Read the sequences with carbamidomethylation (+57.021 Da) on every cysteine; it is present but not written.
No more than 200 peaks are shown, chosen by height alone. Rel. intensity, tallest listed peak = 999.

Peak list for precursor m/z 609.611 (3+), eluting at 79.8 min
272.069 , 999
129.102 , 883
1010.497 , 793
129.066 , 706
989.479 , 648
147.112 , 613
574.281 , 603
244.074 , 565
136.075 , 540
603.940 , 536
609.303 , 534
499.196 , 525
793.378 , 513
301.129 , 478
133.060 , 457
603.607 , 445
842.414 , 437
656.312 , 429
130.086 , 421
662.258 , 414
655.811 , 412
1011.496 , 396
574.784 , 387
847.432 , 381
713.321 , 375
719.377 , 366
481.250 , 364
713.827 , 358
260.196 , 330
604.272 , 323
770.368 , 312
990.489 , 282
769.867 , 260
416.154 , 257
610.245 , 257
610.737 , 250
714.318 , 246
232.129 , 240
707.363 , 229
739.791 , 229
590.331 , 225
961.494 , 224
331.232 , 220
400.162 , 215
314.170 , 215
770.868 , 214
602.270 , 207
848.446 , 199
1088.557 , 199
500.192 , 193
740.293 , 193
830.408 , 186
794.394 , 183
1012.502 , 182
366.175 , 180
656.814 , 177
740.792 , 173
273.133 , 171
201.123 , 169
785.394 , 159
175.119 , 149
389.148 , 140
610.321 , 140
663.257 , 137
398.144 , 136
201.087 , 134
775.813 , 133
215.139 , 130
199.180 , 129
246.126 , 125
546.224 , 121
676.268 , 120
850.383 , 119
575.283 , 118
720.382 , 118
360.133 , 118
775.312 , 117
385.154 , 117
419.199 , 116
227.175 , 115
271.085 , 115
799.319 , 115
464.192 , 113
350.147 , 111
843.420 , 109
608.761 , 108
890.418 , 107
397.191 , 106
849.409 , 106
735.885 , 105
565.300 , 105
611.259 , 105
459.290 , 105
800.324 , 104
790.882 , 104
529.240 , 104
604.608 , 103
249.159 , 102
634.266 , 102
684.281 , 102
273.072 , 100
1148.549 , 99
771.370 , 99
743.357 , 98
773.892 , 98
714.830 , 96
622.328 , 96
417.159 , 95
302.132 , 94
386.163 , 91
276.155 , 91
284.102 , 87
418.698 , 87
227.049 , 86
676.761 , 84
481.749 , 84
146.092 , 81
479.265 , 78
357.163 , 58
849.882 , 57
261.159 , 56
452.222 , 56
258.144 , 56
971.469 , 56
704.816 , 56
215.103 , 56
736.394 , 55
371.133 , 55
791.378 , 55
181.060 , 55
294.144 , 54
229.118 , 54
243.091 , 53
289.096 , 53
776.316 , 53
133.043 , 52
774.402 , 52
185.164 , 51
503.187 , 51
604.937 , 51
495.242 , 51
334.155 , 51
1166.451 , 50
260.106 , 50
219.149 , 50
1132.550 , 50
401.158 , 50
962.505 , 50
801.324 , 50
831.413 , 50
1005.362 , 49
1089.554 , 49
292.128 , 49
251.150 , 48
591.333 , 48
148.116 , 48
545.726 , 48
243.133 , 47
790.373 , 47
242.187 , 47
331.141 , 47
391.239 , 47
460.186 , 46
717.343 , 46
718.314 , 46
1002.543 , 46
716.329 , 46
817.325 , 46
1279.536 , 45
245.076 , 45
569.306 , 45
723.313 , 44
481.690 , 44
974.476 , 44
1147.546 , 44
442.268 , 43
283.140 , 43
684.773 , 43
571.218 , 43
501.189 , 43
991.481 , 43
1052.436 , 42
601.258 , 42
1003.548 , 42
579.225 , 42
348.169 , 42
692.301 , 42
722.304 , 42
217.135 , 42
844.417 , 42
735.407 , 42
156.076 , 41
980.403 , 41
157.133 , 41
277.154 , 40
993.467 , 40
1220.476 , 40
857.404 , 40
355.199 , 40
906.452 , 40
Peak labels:
* 147.112 = y1
* 260.196 = y2
* 331.232 = y3
* 459.290 = y4
* 590.331 = y5
* 719.377 = y6
* 847.432 = y7
* 1010.497 = y8
* 1147.546 = y9
* 574.281 = y9²⁺
* 655.811 = y10²⁺
* 713.321 = y11²⁺
* 769.867 = y12²⁺
* 849.882 = y13²⁺
* 289.096 = b2
* 817.325 = b6
* 684.773 = b10²⁺
* 129.102 = y1-H2O
* 130.086 = y1-NH3
* 242.187 = y2-H2O
* 442.268 = y4-NH3
* 830.408 = y7-NH3
* 993.467 = y8-NH3
* 704.816 = y11-NH3²⁺
* 271.085 = b2-H2O
* 272.069 = b2-NH3
* 385.154 = b3-NH3
* 499.196 = b4-H2O
* 662.258 = b5-H2O
* 799.319 = b6-H2O
* 400.162 = b6-H2O²⁺
* 481.690 = b7-H2O²⁺
* 545.726 = b8-H2O²⁺
* 739.791 = b11-H2O²⁺
* 775.312 = b12-H2O²⁺
* 603.607 = parent-H2O³⁺
* 201.123 = int LD-CO
* 229.118 = int LD
* 260.106 = int MQ
* 273.133 = int YH-CO
* 292.128 = int YQ
* 301.129 = int YH
* 331.141 = int MQA
* 389.148 = int CLD
* 416.154 = int DYH
* 460.186 = int EMQA
* 464.192 = int YHY
* 529.240 = int LDYH
* 133.043 = imm(C(cam))
* 136.075 = imm(Y)
* 148.116 = y1 iso1
* 273.072 = b2-NH3 iso1
* 302.132 = int YH iso1
* 417.159 = int DYH iso1
* 574.784 = y9²⁺ iso1
* 575.283 = y9²⁺ iso2
* 591.333 = y5 iso1
* 603.940 = parent-H2O³⁺ iso1
* 604.272 = parent-H2O³⁺ iso2
* 604.608 = parent-H2O³⁺ iso3
* 656.312 = y10²⁺ iso1
* 656.814 = y10²⁺ iso2
* 663.257 = b5-H2O iso1
* 713.827 = y11²⁺ iso1
* 720.382 = y6 iso1
* 740.293 = b11-H2O²⁺ iso1
* 740.792 = b11-H2O²⁺ iso2
* 770.368 = y12²⁺ iso1
* 770.868 = y12²⁺ iso2
* 771.370 = y12²⁺ iso3
* 775.813 = b12-H2O²⁺ iso1
* 776.316 = b12-H2O²⁺ iso2
* 800.324 = b6-H2O iso1
* 801.324 = b6-H2O iso2
* 831.413 = y7-NH3 iso1
* 1011.496 = y8 iso1
* 1012.502 = y8 iso2
ID: QCLDYHYQEMQALK
Confidence: 99%
Chemical formula: C79H119N21O25S2; Theoretical neutral mass: 1825.8127 Da; Matched intensity: 54%; Backbone bonds with an ion: 13 of 13; Source protein: E1A-binding protein p400 (EP400, Q96L91); Residues: 367-380; Measured neutral mass: 1825.811 Da; Residues whose order the peaks leave open: none

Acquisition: Sample species: Homo sapiens. The sample: strain: K562; treatment: none (nuclear proteome); extract: nuclear extract, FASP digest; method: label-free, SAX fractionation; fraction: SAX pH 6. The peptides come from proteins digested with trypsin. Fragmented using HCD.